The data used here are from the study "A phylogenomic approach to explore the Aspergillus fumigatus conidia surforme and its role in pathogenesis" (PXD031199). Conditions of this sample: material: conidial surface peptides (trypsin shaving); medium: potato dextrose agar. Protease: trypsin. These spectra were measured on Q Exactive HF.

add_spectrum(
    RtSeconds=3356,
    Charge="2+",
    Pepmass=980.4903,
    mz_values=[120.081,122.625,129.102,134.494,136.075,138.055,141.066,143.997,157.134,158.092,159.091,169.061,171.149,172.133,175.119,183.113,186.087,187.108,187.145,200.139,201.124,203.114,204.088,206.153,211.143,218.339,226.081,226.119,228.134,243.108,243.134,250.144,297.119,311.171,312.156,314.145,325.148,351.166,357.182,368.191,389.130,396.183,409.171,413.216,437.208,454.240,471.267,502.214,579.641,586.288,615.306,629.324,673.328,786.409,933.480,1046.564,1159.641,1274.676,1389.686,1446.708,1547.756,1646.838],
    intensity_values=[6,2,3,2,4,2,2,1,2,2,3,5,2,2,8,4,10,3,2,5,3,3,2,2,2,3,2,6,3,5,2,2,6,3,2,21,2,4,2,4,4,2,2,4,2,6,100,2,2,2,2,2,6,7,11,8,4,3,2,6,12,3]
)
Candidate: ANQVTGDDILFLSDPQAR
Confidence: very strong
Cleavages seen: 14 of 17
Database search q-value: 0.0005
Order taken from the database: A1-N2, P15-A17
Fragment assignments: 471.267 y4, 314.145 b3, 1547.756 y14, 933.480 y8, 186.087 b2, 1046.564 y9, 175.119 y1, 786.409 y7, 673.328 y6, 226.119 int. PQ, 297.119 b3-NH3, 1446.708 y13, 120.081 imm(F), 454.240 y4-NH3, 169.061 b2-NH3, 243.108 int. NQ, 200.139 int. QV-CO, 1159.641 y10, 389.130 int. TGDD, 413.216 b4, 183.113 int. VT-H2O, 201.124 int. VT, 1274.676 y11, 228.134 int. QV, 1646.838 y15, 586.288 y5, 357.182 y3-NH3, 158.092 a2, 1389.686 y12, 396.183 b4-NH3, 629.324 y11-NH3^2+